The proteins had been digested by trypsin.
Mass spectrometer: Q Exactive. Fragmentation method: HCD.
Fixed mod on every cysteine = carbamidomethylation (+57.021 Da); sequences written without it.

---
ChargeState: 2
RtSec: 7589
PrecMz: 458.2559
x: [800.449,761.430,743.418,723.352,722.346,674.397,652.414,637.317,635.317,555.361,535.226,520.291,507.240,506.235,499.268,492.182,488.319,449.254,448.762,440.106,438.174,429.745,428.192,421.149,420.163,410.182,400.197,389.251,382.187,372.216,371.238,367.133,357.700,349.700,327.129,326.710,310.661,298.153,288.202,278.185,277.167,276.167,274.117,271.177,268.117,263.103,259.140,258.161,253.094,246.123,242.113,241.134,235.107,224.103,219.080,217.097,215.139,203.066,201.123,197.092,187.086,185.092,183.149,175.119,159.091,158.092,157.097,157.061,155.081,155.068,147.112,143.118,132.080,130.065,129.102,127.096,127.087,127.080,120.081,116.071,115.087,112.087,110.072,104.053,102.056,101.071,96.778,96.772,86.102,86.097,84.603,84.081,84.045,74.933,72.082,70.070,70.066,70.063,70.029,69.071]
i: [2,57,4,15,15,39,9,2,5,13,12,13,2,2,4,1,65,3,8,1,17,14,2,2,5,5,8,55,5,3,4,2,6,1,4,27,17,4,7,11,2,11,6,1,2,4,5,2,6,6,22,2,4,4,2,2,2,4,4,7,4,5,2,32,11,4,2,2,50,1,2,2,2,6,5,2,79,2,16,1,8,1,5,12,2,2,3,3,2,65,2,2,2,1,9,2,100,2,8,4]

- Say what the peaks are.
  y1 +R 175.119
y2 +L 288.202
y3 +T 389.251
y4 +V 488.319
y5 +W 674.397
y6 +S 761.430
y7^2 +P 429.745
b2 +GP 155.081
b3 +S 242.113
b4 +W 428.192
y1-NH3 158.092
y2-NH3 271.177
y3-H2O 371.238
y6-H2O 743.418
y6-H2O^2 372.216
b3-H2O 224.103
b4-H2O 410.182
a2 127.087
a4 400.197
prec-H2O^2 449.254
int(PS-CO) 157.097
int(PS) 185.092
int(VT) 201.123
int(TL) 215.139
int(SW-CO) 246.123
int(SW) 274.117
imm P 70.066
imm V 72.082
imm L/I 86.097
imm R-NH3 112.087
imm W 159.091

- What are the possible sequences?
  GPSWVTLR 99%
Likely interfering peptide: ANHDPISDMLTR, charge 3, m/z 457.22; its peaks: y2 276.167, b4 438.174, y4 520.291, b5 535.226, y5 635.317, y6 722.346